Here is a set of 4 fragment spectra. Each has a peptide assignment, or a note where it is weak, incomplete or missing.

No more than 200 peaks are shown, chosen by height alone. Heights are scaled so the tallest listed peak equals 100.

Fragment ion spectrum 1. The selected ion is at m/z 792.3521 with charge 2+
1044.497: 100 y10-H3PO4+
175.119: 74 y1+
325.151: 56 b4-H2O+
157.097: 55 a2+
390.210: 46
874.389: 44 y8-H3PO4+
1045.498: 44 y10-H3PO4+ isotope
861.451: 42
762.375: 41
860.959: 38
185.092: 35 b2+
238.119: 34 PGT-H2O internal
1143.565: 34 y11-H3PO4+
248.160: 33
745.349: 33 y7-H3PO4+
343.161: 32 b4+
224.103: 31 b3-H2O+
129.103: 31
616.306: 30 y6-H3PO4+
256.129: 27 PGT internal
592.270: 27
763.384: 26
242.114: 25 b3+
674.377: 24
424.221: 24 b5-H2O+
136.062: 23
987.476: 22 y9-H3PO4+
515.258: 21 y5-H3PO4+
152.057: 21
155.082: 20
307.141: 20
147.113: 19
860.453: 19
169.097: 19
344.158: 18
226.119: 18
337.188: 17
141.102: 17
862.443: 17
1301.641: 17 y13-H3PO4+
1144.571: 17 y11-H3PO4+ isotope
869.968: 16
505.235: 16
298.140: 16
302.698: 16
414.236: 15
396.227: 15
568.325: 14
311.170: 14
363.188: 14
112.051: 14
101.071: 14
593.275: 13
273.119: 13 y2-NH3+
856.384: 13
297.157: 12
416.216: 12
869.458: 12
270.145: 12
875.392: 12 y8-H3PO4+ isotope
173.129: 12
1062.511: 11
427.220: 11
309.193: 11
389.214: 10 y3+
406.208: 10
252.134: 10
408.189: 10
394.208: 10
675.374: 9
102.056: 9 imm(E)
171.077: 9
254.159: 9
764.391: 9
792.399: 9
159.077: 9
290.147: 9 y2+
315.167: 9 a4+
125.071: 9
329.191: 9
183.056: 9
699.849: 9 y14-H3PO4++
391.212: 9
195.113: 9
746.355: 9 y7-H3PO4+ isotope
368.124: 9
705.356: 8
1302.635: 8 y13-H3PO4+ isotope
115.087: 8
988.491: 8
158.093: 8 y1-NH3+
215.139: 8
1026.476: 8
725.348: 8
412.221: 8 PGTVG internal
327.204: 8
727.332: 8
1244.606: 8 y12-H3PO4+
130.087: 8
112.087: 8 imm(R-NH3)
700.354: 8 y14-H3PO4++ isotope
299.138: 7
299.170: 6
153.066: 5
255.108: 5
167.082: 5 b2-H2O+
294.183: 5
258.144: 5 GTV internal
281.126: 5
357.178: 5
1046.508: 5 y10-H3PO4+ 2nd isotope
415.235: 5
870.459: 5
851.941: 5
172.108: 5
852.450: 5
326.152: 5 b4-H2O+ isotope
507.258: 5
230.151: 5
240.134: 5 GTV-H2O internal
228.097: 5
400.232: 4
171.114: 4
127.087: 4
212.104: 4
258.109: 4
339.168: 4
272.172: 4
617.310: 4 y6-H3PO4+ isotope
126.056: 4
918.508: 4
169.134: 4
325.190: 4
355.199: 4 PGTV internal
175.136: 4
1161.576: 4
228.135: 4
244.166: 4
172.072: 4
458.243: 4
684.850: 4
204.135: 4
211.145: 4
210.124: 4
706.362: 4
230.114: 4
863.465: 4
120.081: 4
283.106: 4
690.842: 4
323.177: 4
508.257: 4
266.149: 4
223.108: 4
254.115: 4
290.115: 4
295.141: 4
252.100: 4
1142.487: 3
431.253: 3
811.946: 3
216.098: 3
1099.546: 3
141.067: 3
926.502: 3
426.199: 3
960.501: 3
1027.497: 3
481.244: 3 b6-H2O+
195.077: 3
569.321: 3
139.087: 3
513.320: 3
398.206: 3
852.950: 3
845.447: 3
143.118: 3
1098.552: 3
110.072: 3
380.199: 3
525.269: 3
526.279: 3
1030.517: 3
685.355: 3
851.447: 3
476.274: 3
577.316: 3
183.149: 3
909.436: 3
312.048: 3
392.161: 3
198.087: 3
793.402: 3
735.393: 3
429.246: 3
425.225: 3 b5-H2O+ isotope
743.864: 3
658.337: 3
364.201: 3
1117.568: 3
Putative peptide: SPGTVGLEETGS[Phospho]VDR
How sure: favoured
Lower-ranked matches: SPGTVGLEET[Phospho]GSVDR, outside chance
The doubt is over which residue is modified.
Protein match: Trehalose-phosphatase (NCU05041, Q7RX47)

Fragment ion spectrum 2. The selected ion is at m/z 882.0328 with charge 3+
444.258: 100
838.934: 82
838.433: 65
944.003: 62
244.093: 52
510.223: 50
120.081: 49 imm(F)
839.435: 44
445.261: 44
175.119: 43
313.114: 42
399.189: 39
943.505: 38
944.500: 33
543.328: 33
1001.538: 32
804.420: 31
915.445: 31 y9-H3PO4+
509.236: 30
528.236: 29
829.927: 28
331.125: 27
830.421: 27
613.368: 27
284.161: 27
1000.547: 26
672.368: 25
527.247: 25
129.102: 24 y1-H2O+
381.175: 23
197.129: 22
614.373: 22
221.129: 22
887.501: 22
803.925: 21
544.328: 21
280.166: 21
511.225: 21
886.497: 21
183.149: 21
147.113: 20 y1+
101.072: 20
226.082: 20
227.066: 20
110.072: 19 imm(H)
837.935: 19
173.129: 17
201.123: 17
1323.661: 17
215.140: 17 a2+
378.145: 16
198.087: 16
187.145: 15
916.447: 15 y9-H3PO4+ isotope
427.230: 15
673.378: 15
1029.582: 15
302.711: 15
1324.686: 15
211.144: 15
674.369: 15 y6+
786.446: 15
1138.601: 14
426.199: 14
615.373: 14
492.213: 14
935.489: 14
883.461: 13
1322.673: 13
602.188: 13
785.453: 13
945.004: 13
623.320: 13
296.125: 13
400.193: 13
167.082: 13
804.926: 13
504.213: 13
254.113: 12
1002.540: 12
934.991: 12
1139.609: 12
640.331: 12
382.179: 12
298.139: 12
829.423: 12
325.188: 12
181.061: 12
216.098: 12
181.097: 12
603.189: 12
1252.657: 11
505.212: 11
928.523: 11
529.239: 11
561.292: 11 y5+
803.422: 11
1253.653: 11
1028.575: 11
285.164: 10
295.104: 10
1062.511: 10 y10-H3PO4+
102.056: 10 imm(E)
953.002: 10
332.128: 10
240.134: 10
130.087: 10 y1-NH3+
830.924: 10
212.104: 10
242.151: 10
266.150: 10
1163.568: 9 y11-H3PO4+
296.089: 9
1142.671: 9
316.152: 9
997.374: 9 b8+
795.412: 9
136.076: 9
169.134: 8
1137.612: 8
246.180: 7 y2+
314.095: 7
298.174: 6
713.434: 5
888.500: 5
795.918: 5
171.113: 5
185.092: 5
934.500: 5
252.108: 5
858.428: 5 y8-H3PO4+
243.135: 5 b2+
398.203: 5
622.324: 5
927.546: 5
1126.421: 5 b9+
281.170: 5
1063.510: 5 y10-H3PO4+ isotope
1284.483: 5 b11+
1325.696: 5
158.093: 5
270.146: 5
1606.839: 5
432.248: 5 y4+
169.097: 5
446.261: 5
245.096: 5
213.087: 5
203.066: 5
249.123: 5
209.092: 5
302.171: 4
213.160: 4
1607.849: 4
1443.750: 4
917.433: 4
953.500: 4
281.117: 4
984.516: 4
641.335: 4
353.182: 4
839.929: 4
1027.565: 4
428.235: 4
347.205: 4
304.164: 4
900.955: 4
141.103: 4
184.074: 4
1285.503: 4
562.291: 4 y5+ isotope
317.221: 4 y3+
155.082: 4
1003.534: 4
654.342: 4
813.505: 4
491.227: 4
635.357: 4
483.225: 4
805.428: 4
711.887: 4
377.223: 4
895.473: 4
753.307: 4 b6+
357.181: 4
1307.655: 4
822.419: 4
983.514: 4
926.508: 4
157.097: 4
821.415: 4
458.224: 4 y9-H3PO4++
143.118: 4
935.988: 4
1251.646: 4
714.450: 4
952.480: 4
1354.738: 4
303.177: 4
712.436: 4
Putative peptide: LEEDHEEDETGVTFGS[Phospho]DIEDAVK
How sure: favoured
Lower-ranked matches: LEEDHEEDETGVT[Phospho]FGSDIEDAVK, outside chance
The doubt is over which residue is modified.
Protein match: Endonuclease III homolog (NTH1, Q1K6M7)

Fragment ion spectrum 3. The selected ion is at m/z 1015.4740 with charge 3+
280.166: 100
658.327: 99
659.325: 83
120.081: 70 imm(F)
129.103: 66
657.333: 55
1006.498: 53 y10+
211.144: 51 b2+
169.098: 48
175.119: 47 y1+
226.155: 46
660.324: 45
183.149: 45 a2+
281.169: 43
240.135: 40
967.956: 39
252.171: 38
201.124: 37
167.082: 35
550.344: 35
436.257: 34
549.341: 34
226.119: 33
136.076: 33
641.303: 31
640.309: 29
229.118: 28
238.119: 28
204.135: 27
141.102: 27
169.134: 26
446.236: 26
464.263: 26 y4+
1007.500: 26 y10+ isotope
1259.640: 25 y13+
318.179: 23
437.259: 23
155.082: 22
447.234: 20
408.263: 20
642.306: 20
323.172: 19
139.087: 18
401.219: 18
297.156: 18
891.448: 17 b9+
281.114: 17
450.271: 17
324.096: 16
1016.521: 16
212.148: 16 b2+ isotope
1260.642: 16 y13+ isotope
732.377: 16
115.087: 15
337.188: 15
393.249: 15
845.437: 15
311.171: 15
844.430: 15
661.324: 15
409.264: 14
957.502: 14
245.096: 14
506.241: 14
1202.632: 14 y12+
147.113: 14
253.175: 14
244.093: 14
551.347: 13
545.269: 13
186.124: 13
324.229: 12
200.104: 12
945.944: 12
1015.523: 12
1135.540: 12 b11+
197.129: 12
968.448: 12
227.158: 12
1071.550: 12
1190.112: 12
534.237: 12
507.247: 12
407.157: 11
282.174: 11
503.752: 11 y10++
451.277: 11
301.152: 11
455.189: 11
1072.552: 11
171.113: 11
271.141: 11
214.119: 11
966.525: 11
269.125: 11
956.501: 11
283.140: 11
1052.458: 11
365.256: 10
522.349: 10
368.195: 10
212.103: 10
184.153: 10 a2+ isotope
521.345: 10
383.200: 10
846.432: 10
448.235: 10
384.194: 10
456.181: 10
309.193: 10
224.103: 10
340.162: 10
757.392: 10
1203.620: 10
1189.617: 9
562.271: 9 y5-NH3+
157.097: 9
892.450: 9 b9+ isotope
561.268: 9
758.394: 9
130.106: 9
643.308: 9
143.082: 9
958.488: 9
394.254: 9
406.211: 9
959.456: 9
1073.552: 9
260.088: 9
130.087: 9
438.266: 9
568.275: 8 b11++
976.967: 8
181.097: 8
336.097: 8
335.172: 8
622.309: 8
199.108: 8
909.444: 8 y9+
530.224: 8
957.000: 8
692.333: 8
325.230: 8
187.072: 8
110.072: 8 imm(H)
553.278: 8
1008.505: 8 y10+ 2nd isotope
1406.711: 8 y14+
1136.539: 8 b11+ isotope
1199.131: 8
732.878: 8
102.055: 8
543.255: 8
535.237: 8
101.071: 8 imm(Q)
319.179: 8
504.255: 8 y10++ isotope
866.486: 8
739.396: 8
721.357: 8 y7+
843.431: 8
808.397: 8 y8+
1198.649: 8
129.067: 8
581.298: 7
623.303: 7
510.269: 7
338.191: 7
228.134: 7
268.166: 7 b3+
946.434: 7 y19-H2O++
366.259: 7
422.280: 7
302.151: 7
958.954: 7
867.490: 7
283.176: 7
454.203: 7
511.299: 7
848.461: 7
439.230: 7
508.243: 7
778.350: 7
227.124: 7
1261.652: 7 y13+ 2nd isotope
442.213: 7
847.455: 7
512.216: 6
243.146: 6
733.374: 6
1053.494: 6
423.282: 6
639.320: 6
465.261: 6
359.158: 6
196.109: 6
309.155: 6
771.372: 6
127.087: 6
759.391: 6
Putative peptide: IPGPGHGQFPM[Oxidation]PAS[Phospho]PAFGPVPTSAADFAAR
How sure: probable
Theoretical neutral mass: 3043.4052 Da
Matched intensity: 17%
Protein match: Sec23/Sec24 family protein (NCU06868, Q7S0J9)

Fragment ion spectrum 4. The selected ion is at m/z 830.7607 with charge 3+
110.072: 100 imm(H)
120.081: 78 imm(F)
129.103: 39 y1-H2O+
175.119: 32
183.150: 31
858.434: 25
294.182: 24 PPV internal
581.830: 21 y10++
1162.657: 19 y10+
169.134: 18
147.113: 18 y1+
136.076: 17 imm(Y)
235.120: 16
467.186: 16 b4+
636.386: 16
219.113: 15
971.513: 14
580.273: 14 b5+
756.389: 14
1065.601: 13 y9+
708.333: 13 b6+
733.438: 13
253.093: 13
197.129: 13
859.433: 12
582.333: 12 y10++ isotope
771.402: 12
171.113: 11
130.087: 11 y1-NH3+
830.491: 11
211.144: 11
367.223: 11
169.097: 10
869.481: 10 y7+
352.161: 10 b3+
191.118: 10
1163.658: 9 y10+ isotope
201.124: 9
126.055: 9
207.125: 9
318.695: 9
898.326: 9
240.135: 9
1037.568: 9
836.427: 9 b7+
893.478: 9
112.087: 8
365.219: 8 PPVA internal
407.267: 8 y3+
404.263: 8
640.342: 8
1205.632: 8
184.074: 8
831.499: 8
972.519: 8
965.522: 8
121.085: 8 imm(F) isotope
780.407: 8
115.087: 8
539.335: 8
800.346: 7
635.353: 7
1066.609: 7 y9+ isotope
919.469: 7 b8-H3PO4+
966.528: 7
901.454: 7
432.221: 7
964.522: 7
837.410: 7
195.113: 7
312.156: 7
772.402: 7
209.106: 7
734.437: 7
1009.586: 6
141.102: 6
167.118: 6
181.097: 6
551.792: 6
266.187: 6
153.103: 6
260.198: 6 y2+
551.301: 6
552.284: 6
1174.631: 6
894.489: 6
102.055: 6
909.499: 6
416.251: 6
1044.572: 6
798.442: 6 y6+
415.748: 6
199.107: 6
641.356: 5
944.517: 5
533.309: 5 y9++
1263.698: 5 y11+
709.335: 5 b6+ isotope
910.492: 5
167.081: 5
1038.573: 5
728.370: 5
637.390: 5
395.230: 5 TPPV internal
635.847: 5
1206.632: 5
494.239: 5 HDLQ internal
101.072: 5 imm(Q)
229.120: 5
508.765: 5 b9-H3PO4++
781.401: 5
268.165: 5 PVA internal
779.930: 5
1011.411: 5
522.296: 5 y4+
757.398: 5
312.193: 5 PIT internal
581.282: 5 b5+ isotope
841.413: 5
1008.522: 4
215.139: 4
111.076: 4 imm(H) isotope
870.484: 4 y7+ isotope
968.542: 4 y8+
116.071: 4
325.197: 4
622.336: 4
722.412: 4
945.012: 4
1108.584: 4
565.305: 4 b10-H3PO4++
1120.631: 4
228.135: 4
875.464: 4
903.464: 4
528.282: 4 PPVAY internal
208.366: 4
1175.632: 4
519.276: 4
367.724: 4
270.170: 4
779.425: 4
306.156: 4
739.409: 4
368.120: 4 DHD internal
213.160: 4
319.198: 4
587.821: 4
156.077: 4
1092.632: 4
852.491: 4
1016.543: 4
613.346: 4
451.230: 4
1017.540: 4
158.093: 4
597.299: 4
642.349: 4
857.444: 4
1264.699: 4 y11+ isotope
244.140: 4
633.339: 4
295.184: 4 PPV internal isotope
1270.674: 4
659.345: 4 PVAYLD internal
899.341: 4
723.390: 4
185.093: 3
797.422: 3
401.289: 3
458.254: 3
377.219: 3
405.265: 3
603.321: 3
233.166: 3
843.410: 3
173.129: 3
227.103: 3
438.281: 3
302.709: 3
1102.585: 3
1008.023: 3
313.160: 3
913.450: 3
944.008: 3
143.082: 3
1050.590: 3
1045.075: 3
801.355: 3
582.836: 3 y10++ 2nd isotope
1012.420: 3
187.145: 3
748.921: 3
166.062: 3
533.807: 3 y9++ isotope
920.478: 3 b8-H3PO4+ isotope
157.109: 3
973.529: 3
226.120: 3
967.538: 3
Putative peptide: VDHDLQKT[Phospho]PITPPVAYLDFLK
How sure: probable
Theoretical neutral mass: 2489.2607 Da
Matched intensity: 37%
Protein match: Uncharacterized protein (NCU03035, Q7SDH3)

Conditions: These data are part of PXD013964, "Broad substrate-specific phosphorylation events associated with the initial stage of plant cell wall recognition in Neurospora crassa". The material is from Neurospora crassa. Enzyme used for proteolysis: trypsin. Measured on Q Exactive.